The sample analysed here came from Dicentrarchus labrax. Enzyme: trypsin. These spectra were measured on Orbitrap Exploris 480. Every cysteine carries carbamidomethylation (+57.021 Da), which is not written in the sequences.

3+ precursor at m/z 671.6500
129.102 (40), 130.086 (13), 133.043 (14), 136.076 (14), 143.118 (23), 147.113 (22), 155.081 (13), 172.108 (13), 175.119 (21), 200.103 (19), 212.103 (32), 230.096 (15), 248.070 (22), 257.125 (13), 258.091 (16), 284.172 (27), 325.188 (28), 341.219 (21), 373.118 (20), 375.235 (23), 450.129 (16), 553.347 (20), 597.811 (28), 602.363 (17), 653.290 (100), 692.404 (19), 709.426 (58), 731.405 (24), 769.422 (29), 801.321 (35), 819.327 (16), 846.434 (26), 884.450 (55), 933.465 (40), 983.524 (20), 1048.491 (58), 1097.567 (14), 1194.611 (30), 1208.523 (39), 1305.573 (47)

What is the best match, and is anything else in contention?
* QAGISCSDPNVDTDGVIHK, 99%

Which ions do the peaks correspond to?
129.102 y1-H2O, 130.086 y1-NH3, 133.043 imm C(cam), 147.113 y1, 172.108 a2, 200.103 b2, 257.125 b3, 284.172 y2, 450.129 SCSD internal, 553.347 y5, 597.811 y11++, 769.422 y7, 801.321 b8-H2O, 819.327 b8, 884.450 y8, 983.524 y9, 1097.567 y10, 1194.611 y11

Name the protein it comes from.
Complement component c3b, tandem duplicate 1 (LOC127354096, A0A8C4GSL5), residues 1268 to 1286.